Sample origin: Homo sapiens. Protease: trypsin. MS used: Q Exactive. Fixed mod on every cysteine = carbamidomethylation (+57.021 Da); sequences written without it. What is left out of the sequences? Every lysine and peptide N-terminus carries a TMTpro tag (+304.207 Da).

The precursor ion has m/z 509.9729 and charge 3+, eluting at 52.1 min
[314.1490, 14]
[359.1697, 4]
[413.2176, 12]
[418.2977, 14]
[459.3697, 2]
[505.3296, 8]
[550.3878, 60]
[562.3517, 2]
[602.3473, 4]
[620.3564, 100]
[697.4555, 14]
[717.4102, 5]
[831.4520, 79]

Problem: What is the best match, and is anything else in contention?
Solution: {"ISDPNFVK": "very high, 99%"}

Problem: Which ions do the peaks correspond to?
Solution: 620.3564 -> b3 | 831.4520 -> b5 | 550.3878 -> y2 | 418.2977 -> b1 | 697.4555 -> y3 | 505.3296 -> b2 | 717.4102 -> b4 | 359.1697 -> internal PNF | 602.3473 -> b3-H2O

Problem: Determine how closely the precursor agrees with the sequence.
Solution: Theory gives m/z 509.9724; the error is then +1.0 ppm.

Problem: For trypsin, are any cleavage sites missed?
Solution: None present.

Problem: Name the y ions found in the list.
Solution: y2 and y3.

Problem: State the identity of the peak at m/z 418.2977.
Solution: m/z 418.2977 is b1: the first residue (I), charge 1+.